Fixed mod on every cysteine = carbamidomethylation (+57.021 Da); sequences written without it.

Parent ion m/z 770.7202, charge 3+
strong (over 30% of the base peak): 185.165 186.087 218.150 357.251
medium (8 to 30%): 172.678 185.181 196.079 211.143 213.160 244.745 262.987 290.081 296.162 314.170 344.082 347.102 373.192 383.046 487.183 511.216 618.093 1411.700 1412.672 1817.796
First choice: LVCEGQVLPEMEIHLQTDAK
Match confidence: 0.60
Lower-ranked matches: none close
Observed mass: 2309.139 Da
Peak assignments: y(2) 218.150 | y(12) 1411.700 | b(2) 213.160 | b(3) 373.192 | a(2) 185.165 | int(CEG) 347.102 | int(PEME) 487.183

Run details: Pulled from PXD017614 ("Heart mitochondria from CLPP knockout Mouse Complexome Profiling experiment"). The sample comes from Mus musculus. Sample conditions: material: heart mitochondria; extract: digitonin, BN-PAGE gel slices. Cleaved with trypsin. The measurements were made on Q Exactive. Fragment peaks have been charge-reduced to 1+ wherever their charge could be determined.